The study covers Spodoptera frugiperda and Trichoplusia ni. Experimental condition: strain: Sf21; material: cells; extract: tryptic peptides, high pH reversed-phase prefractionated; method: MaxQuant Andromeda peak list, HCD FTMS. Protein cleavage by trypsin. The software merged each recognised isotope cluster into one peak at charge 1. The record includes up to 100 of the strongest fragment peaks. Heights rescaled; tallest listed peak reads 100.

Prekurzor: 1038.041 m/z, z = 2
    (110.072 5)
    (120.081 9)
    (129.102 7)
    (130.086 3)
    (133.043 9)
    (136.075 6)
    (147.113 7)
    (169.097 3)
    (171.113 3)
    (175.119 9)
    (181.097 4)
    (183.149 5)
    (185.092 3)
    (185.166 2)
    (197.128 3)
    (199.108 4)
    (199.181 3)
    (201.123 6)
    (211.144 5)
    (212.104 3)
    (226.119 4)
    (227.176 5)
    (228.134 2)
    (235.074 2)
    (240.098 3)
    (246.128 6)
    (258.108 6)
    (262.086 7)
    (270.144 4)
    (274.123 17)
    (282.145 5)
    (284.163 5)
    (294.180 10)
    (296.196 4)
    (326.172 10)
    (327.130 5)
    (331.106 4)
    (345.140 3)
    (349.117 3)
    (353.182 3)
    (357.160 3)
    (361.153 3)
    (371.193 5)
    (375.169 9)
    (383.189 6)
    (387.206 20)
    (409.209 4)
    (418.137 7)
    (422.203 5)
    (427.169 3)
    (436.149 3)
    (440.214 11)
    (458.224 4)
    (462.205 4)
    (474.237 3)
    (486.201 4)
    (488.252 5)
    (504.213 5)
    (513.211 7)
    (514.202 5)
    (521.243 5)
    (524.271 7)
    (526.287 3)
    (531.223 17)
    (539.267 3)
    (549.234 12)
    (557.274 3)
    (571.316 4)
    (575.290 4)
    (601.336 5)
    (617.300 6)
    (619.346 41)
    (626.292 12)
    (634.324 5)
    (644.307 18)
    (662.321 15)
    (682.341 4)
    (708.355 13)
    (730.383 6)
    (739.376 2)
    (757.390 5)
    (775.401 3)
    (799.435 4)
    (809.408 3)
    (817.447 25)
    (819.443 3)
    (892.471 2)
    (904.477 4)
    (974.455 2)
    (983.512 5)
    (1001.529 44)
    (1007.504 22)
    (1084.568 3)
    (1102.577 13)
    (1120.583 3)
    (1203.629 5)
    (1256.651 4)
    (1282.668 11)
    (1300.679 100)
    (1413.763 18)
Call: SSTC(+57.02)LLLPTTPSPTPLDFK, probability 99%
Calculated monoisotopic mass: 2074.0656 Da
Matched intensity: 70%
Peak identities: 120.081 [F immonium], 129.102 [y1-H2O], 130.086 [y1-NH3], 133.043 [C(cam) immonium], 147.113 [y1], 171.113 [internal PT-CO], 181.097 [internal PT-H2O], 183.149 [internal LP-CO], 185.092 [internal PS], 199.108 [internal PT], 199.181 [internal LL-CO], 211.144 [internal LP], 227.176 [internal LL], 246.128 [internal C(+57.02)L-CO], 258.108 [b3-H2O], 262.086 [internal TC(+57.02)], 274.123 [internal C(+57.02)L], 282.145 [internal PSP], 294.180 [y2], 326.172 [internal PLD], 331.106 [internal STC(+57.02)-H2O], 349.117 [internal STC(+57.02)], 357.160 [internal TC(+57.02)L-H2O], 375.169 [internal TC(+57.02)L], 383.189 [internal TPSP], 387.206 [internal C(+57.02)LL], 409.209 [y3], 418.137 [b4-H2O], 436.149 [b4], 462.205 [internal STC(+57.02)L], 488.252 [internal TC(+57.02)LL], 524.271 [internal PTPLD], 531.223 [b5-H2O], 549.234 [b5], 601.336 [y5-H2O], 619.346 [y5], 634.324 [a6], 644.307 [b6-H2O], 662.321 [b6], 757.390 [b7-H2O], 775.401 [b7], 799.435 [y7-H2O], 817.447 [y7], 904.477 [y8], 983.512 [y9-H2O], 1001.529 [y9], 1084.568 [y10-H2O], 1102.577 [y10], 1203.629 [y11], 1282.668 [y12-H2O], 1300.679 [y12], 1413.763 [y13]